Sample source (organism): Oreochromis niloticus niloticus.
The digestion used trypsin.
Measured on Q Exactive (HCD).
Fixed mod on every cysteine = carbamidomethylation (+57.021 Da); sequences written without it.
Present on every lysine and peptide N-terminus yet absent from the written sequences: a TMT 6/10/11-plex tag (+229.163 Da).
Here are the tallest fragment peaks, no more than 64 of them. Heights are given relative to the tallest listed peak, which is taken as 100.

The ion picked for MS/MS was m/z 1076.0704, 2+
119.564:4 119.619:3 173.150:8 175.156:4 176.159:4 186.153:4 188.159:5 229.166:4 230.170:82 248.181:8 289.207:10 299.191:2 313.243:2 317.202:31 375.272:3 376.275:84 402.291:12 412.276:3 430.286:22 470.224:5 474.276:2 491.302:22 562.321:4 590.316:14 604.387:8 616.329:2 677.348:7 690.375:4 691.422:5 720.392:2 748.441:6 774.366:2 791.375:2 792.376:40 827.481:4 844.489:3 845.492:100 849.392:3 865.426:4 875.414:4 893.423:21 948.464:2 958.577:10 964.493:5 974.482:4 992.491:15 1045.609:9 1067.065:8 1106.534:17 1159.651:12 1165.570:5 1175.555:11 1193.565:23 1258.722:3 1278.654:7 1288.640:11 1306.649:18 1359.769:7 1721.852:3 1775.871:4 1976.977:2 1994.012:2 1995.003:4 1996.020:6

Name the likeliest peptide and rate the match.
{"SICSDTVNSLPGSIDK": "99%"}

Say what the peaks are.
intact tag	230.170
a1+	289.207
b1+	317.202
y1+	376.275
a2+	402.291
b2-H2O+	412.276
b2+	430.286
internal PGSID	470.224
y2-NH3+	474.276
y2+	491.302
a3+	562.321
b3+	590.316
y3+	604.387
b4+	677.348
y4+	691.422
y5+	748.441
b5-H2O+	774.366
b5+	792.376
y6-H2O+	827.481
y6+	845.492
a6+	865.426
b6-H2O+	875.414
b6+	893.423
y7+	958.577
a7+	964.493
b7-H2O+	974.482
b7+	992.491
y8+	1045.609
precursor-H2O++	1067.065
b8+	1106.534
y9+	1159.651
a9+	1165.570
b9-H2O+	1175.555
b9+	1193.565
y10+	1258.722
a10+	1278.654
b10-H2O+	1288.640
b10+	1306.649
y11+	1359.769
y14+	1721.852
b15+	1775.871